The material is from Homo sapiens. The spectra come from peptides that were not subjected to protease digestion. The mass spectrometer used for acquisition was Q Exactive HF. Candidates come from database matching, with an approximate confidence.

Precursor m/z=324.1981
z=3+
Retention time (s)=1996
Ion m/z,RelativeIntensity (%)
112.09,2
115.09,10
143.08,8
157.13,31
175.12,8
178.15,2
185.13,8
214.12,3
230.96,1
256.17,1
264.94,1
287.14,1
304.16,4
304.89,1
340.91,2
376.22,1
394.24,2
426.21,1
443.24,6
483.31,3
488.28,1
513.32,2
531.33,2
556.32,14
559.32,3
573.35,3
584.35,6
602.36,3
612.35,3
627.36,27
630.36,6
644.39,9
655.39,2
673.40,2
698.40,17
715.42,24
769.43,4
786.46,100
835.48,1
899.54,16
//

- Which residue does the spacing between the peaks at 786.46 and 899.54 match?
  Observed 113.08, residue mass 113.08, matched to leucine or isoleucine (L/I).

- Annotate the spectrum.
  175.12 is y1 +R | 304.16 is y2 +E | 573.35 is y4 +LR | 644.39 is y5 +A | 715.42 is y6 +A | 786.46 is y7 +A | 899.54 is y8 +L | 185.13 is b2 +AL | 256.17 is b3 +A | 287.14 is y2-NH3 | 443.24 is y3-NH3 | 556.32 is y4-NH3 | 627.36 is y5-NH3 | 698.40 is y6-NH3 | 769.43 is y7-NH3 | 157.13 is a2 | 115.09 is internal-AA-CO | 143.08 is internal-AA | 214.12 is internal-AAA | 112.09 is Imm-R-NH3

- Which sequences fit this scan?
  ALAAALRER
Confidence: almost certain

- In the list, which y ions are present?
  y1, y2, y4, y5, y6, y7 and y8.

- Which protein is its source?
  2'-5'-oligoadenylate synthase 3 (OAS3, Q9Y6K5), residues 35 to 43.